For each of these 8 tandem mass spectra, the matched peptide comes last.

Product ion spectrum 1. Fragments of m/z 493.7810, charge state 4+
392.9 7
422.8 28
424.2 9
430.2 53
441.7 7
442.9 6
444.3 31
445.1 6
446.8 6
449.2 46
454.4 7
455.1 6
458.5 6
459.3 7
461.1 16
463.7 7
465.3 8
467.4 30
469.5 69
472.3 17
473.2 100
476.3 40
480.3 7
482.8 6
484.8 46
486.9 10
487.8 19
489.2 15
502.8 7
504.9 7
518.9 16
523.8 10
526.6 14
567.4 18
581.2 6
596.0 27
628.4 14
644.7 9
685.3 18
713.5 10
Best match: (tmt)-APDDGPGSLGHLLHK(tmt) (confident, 98%)
Chemical formula: C82[13C]8H144N22[15N]2O25; Bond coverage: 6 of 14; From protein: Src homology 2 domain-containing transforming protein C3 (Shc3, A0A5F8MPM1)
Annotated peaks: 430.2 is y10³⁺, 449.2 is y11³⁺, 463.7 is b8²⁺, 467.4 is y6²⁺, 523.8 is y7²⁺, 567.4 is y8²⁺, 596.0 is y9²⁺, 628.4 is b4, 644.7 is y10²⁺, 685.3 is b5

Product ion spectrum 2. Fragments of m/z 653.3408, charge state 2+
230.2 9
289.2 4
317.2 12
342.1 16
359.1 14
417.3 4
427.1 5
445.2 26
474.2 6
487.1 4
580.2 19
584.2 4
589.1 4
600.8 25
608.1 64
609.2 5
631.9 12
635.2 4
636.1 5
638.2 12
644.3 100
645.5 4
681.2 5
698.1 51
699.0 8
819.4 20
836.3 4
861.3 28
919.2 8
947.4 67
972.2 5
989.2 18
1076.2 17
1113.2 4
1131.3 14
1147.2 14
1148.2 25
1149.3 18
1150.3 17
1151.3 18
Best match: (tmt)-SQYPNQPSR (confident, 99%)
Chemical formula: C53[13C]4H89N16[15N]O18; Bond coverage: 6 of 8; From protein: COUP transcription factor 1 (Nr2f1, Q60632)
Annotated peaks: 289.2 is a1, 317.2 is b1, 342.1 is y3-NH3, 359.1 is y3, 417.3 is a2, 427.1 is b2-H2O, 445.2 is b2, 487.1 is y4, 580.2 is a3, 584.2 is y5-NH3, 608.1 is b3, 609.2 is b3 isotope, 644.3 is precursor-H2O²⁺, 681.2 is y6-NH3, 698.1 is y6, 699.0 is y6 isotope, 819.4 is b5, 861.3 is y7, 947.4 is b6, 972.2 is y8-NH3, 989.2 is y8, 1131.3 is b8

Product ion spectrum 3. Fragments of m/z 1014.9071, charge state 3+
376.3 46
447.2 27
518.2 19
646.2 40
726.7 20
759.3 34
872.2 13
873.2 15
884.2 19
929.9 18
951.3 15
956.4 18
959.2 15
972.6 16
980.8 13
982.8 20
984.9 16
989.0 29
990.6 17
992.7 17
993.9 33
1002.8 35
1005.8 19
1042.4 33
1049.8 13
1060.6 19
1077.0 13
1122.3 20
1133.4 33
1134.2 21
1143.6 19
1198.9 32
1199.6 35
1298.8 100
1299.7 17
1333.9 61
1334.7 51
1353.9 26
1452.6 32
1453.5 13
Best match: (tmt)-AEVQNLGGELIVSGLDSATSLIQAAK(tmt) (fairly confident, 90%)
Chemical formula: C127[13C]8H230N32[15N]2O44; Bond coverage: 12 of 25
Annotated peaks: 376.3 is y1, 447.2 is y2, 518.2 is y3, 646.2 is y4, 759.3 is y5, 872.2 is y6, 884.2 is b6, 956.4 is b17²⁺, 1042.4 is b19²⁺, 1060.6 is y8, 1077.0 is b20-H2O²⁺, 1133.4 is b21-H2O²⁺, 1199.6 is b22²⁺, 1298.8 is b24²⁺, 1333.9 is b25²⁺ or y11, 1353.9 is b11, 1452.6 is b12, 1453.5 is b12 isotope

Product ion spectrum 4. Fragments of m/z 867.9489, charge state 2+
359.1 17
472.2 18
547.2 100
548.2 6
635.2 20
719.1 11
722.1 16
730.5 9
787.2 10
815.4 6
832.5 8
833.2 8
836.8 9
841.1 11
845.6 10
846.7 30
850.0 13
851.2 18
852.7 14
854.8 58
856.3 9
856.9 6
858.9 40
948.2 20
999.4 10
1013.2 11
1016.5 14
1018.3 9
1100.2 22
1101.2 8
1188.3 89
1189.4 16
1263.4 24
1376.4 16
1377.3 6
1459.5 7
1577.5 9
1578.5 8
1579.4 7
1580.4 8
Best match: (tmt)-ELYSFFGDSLATR (confident, 99%)
Chemical formula: C77[13C]4H120N17[15N]O24; Bond coverage: 7 of 12; From protein: TAF6-like RNA polymerase II p300/CBP-associated factor-associated factor 65 kDa subunit 6L (Taf6l, Q8R2K4)
Annotated peaks: 359.1 is b1, 472.2 is b2, 547.2 is y5, 548.2 is y5 isotope, 635.2 is b3, 719.1 is y7, 722.1 is b4, 841.1 is a5, 851.2 is b5-H2O, 858.9 is precursor-H2O²⁺, 1013.2 is y9, 1016.5 is b6, 1100.2 is y10, 1101.2 is y10 isotope, 1188.3 is b8, 1189.4 is b8 isotope, 1263.4 is y11, 1376.4 is y12, 1377.3 is y12 isotope, 1459.5 is b11

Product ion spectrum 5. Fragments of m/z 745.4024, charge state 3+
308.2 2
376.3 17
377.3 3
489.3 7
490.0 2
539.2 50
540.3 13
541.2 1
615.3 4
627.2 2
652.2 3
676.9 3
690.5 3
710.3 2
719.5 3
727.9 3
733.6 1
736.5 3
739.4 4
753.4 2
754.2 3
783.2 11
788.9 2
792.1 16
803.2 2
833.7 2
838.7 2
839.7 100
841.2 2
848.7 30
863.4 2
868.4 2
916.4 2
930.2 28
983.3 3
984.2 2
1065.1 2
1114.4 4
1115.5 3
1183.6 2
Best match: (tmt)-NFQAILC(cam)EFETLYK(tmt) (confident, 99%)
Chemical formula: C98[13C]8H162N20[15N]2O28S; Bond coverage: 7 of 13; From protein: Aspartate beta-hydroxylase domain-containing protein 2 (Asphd2, Q80VP9)
Annotated peaks: 376.3 is y1, 539.2 is y2, 540.3 is y2 isotope, 652.2 is y3, 676.9 is b9²⁺, 690.5 is b4, 736.5 is y4-NH3, 739.4 is precursor-H2O³⁺, 753.4 is y4, 783.2 is b11-H2O²⁺, 792.1 is b11²⁺, 803.2 is b5, 839.7 is b12-H2O²⁺, 848.7 is b12²⁺, 930.2 is b13²⁺

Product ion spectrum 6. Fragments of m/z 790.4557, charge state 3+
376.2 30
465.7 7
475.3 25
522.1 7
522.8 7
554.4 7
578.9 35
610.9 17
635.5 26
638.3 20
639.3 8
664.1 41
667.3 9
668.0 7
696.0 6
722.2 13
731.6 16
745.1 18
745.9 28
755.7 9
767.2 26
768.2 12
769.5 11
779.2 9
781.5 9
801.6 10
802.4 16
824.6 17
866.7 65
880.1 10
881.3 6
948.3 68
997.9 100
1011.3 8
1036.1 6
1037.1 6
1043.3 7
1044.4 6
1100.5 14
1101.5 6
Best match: (tmt)-TAVYHEILIGYLEYVK(tmt) (confident, 99%)
Chemical formula: C108[13C]8H179N21[15N]2O29; Bond coverage: 8 of 15
Annotated peaks: 376.2 is y1, 465.7 is b6²⁺, 475.3 is y2, 578.9 is b8²⁺, 635.5 is b9²⁺, 638.3 is y3, 639.3 is y3 isotope, 745.1 is b11²⁺, 767.2 is y4, 768.2 is y4 isotope, 802.4 is b12²⁺, 866.7 is b13²⁺, 948.3 is b14²⁺, 997.9 is b15²⁺, 1100.5 is y7, 1101.5 is y7 isotope

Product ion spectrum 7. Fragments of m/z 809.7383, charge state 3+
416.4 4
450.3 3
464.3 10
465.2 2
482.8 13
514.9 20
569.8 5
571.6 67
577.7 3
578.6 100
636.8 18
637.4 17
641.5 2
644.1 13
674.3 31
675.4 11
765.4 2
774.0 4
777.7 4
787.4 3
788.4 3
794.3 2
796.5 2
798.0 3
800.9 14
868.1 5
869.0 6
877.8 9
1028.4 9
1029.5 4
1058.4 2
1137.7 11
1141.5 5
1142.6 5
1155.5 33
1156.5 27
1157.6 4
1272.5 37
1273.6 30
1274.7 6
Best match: (tmt)-SVPQEEEIMPPSSLPSNNSR (fairly confident, 90%)
Chemical formula: C99[13C]4H168N27[15N]O37S; Bond coverage: 6 of 19; From protein: Fragile X messenger ribonucleoprotein 1 (Fmr1, P35922)
Annotated peaks: 514.9 is b7²⁺, 571.6 is b8²⁺, 578.6 is y11²⁺, 636.8 is b9²⁺, 644.1 is y12²⁺, 674.3 is y6, 675.4 is y6 isotope, 787.4 is y7, 877.8 is b14²⁺, 1028.4 is b7, 1029.5 is b7 isotope, 1058.4 is y10, 1141.5 is b8, 1142.6 is b8 isotope, 1155.5 is y11, 1156.5 is y11 isotope, 1272.5 is b9, 1273.6 is b9 isotope

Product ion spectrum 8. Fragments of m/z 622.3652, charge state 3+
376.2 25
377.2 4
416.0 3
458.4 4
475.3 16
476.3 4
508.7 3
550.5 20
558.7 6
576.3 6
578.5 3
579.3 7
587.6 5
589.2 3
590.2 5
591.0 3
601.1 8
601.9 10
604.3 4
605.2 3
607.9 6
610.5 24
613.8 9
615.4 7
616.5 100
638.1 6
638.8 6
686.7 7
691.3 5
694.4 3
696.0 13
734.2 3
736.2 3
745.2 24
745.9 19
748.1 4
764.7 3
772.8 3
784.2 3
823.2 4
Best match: (tmt)-VLSGVVMTTGTDVK(tmt) (confident, 99%)
Chemical formula: C76[13C]8H147N17[15N]2O25S; Bond coverage: 4 of 13; From protein: Double-stranded RNA-specific editase 1 (Adarb1, Q91ZS8)
Annotated peaks: 376.2 is y1, 377.2 is y1 isotope, 475.3 is y2, 476.3 is y2 isotope, 508.7 is b8²⁺, 550.5 is b9-H2O²⁺, 616.5 is precursor-H2O³⁺, 691.3 is y4, 696.0 is b12²⁺, 745.2 is b13²⁺

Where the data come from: Sample: Mus musculus. For digestion, trypsin was used. Precursor fragmentation: CID. Fragments were measured at unit resolution, so match them within 0.5 m/z.